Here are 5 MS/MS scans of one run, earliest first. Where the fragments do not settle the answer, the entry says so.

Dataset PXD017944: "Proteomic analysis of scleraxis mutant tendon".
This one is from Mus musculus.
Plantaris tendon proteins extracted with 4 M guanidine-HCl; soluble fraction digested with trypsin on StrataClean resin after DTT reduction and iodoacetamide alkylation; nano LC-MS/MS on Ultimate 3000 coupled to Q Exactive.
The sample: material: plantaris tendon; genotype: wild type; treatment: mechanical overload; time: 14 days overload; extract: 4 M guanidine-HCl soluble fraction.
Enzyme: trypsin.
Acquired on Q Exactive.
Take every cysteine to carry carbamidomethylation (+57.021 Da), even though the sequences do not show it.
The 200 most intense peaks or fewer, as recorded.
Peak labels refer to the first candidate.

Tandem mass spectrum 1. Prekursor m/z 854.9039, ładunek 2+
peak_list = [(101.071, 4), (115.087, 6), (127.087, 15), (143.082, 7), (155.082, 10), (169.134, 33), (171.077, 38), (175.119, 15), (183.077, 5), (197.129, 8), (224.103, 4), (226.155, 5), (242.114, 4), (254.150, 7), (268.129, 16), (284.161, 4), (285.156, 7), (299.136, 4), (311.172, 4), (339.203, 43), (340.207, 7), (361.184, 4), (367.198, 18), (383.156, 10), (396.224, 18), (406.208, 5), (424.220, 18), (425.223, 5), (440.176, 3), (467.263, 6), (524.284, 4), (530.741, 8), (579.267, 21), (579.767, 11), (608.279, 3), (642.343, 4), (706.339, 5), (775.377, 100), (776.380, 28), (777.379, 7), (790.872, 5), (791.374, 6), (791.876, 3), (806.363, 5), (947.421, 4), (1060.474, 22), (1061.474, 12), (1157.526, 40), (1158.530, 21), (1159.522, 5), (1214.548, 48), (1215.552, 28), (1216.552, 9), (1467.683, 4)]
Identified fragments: 101.071 is a2 | 127.087 is int(GP-CO) | 143.082 is int(P(+15.99)G-CO) | 155.082 is int(GP) | 169.134 is int(PV-CO) | 171.077 is int(P(+15.99)G) | 175.119 is y1 | 197.129 is int(PV) | 224.103 is b3-H2O | 242.114 is b3 | 254.150 is int(GPV) | 268.129 is int(P(+15.99)GP) | 284.161 is int(P(+15.99)GL) | 299.136 is b4 | 311.172 is int(GPVG) | 361.184 is y3 | 367.198 is int(P(+15.99)GPV) | 383.156 is int(PP(+15.99)GD) | 424.220 is int(P(+15.99)GPVG) | 425.223 is int(P(+15.99)GPVG) iso1 | 530.741 is y10 2+ | 579.267 is y11 2+ | 579.767 is y11 2+ iso1 | 775.377 is y7 | 776.380 is y7 iso1 | 777.379 is y7 iso2 | 790.872 is y16 2+ | 791.374 is y16 2+ iso1 | 791.876 is y16 2+ iso2 | 947.421 is y9 | 1060.474 is y10 | 1061.474 is y10 iso1 | 1157.526 is y11 | 1158.530 is y11 iso1 | 1214.548 is y12 | 1215.552 is y12 iso1 | 1216.552 is y12 iso2 | 1467.683 is y15
Matches:
- GAP(+15.99)GPVGPP(+15.99)GDP(+15.99)GLMGER (likely)
- GAP(+15.99)GPVGPP(+15.99)GDPGLM(+15.99)GER (unlikely)
These differ only in where the modification sits.

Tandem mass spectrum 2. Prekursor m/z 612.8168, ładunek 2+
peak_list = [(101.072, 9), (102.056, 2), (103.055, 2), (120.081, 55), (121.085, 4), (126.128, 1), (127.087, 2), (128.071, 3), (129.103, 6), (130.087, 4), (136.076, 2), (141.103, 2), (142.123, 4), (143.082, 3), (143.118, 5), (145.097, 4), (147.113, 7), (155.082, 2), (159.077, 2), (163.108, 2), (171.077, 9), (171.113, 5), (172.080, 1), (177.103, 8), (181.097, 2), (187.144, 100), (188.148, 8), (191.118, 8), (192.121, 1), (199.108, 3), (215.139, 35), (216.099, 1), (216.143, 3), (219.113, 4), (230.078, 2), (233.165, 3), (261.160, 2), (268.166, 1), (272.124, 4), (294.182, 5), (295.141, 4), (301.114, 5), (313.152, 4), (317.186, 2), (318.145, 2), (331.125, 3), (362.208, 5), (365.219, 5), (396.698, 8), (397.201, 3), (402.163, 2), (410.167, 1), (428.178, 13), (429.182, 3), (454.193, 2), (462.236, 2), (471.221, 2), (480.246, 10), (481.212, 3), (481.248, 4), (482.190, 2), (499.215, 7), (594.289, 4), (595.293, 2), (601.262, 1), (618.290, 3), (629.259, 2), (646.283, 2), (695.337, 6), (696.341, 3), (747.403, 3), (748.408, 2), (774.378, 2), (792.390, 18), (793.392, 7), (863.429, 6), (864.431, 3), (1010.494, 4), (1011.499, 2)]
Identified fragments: 120.081 is Imm-F | 121.085 is Imm-F iso1 | 129.103 is y1-H2O | 130.087 is y1-NH3 | 147.113 is y1 | 171.113 is int(PT-CO) | 181.097 is int(PT-H2O) | 187.144 is a2 | 188.148 is a2 iso1 | 191.118 is int(FA-CO) | 192.121 is int(FA-CO) iso1 | 199.108 is int(PT) | 215.139 is b2 | 216.099 is int(TN) | 216.143 is b2 iso1 | 219.113 is int(FA) | 230.078 is int(ND) | 233.165 is int(LF-CO) | 261.160 is int(LF) | 294.182 is y2 | 295.141 is int(PTN-H2O) | 301.114 is int(NDA) | 313.152 is int(PTN) | 331.125 is int(TND) | 362.208 is b3 | 365.219 is y3 | 396.698 is y7 2+ | 397.201 is y7 2+ iso1 | 402.163 is int(TNDA) | 428.178 is int(PTND) | 429.182 is int(PTND) iso1 | 462.236 is y4-H2O | 480.246 is y4 | 481.248 is y4 iso1 | 499.215 is int(PTNDA) | 594.289 is y5 | 595.293 is y5 iso1 | 646.283 is int(PTNDAF) | 695.337 is y6 | 696.341 is y6 iso1 | 774.378 is y7-H2O | 792.390 is y7 | 793.392 is y7 iso1 | 863.429 is y8 | 864.431 is y8 iso1 | 1010.494 is y9 | 1011.499 is y9 iso1
Matches:
- TLFAPTNDAFK (confident)
Formula: C57H85N13O17 | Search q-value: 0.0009 | Taxon: Mus musculus

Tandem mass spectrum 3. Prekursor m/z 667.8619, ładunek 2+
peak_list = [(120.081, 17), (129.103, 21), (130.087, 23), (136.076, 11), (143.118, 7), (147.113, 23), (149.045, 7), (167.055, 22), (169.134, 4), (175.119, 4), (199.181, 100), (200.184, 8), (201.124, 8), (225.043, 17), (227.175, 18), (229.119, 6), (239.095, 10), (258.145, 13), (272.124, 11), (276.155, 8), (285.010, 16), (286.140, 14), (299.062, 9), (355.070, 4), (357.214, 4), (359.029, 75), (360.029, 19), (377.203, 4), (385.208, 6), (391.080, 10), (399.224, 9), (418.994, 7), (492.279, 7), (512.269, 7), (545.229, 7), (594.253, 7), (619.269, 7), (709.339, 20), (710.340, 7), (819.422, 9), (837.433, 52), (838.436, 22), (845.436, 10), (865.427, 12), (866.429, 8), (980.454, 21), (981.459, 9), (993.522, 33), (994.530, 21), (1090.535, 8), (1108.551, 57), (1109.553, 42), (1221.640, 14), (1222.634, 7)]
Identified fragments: 129.103 is y1-H2O | 130.087 is y1-NH3 | 147.113 is y1 | 199.181 is a2 | 200.184 is a2 iso1 | 201.124 is int(ID-CO) | 227.175 is b2 | 229.119 is int(ID) | 258.145 is y2-H2O | 272.124 is int(DGV) | 276.155 is y2 | 286.140 is int(IDG) | 377.203 is y3 | 385.208 is int(IDGV) | 399.224 is b4 | 819.422 is y7-H2O | 837.433 is y7 | 838.436 is y7 iso1 | 845.436 is b8 | 993.522 is y9 | 994.530 is y9 iso1 | 1090.535 is y10-H2O | 1108.551 is y10 | 1109.553 is y10 iso1 | 1221.640 is y11 | 1222.634 is y11 iso1
Matches:
- IIDGVPVEITEK with a sodium ion in place of a proton (+21.982 Da) (unlocalised) (probable)
Taxon: Mus musculus

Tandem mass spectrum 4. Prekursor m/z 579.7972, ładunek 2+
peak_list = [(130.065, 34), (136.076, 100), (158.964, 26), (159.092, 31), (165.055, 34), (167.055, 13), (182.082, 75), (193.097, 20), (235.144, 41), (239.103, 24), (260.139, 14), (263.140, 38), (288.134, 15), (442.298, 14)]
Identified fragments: 136.076 is Imm-Y | 159.092 is Imm-W | 182.082 is y1 | 235.144 is a2 | 239.103 is y2 | 260.139 is int(TW-CO) | 263.140 is b2 | 288.134 is int(TW)
Matches:
- YVVTITWGGY (likely)

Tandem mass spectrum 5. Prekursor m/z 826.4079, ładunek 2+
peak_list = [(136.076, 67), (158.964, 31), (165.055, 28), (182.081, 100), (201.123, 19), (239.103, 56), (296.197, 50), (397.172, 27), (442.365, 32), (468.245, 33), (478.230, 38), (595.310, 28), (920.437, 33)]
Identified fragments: 136.076 is Imm-Y | 182.081 is y1 | 201.123 is b2 | 239.103 is y2 | 296.197 is b3-H2O | 397.172 is int(PPDS) | 595.310 is int(PPDSVV) | 920.437 is y9
Matches:
- VTIMWTPPDSVVSGY (probable)
Formula: C76H114N16O23S | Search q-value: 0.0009 | Taxon: Mus musculus